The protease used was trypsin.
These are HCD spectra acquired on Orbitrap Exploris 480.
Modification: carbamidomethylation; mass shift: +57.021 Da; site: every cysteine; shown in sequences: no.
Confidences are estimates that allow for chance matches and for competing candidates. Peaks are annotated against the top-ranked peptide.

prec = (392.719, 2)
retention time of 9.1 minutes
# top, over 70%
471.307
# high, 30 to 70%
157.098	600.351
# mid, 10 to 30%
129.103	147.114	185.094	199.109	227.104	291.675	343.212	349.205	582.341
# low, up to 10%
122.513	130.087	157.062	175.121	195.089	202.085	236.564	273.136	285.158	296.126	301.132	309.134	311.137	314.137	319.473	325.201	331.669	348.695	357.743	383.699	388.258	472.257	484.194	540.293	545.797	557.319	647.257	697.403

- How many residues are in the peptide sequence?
  Length: 7 residues.

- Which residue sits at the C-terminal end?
  The residue is lysine (K).

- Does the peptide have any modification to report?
  No.

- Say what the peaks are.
  129.10 y1-H2O+ | 130.09 y1-NH3+ | 147.11 y1+ | 157.10 a2+ | 185.09 b2+ | 199.11 internal PE-CO | 227.10 internal PE | 291.68 y5-H2O++ | 296.13 b3-H2O+ | 314.14 b3+ | 325.20 internal PAR | 349.21 y6++ | 471.31 y4+ | 582.34 y5-H2O+ | 600.35 y5+ | 697.40 y6+

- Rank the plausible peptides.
  SPEPARK (0.90)

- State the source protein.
  Venom dipeptidyl peptidase 4 (LOC113501552, A0A7E5WD01), residues 778 to 784.

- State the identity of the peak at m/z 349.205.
  m/z: 349.205 | Ion: y6++ | Description: the last 6 residues (PEPARK), charge 2+

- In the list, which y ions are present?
  y1, y4, y5 and y6.

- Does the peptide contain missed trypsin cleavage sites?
  1, located after R6.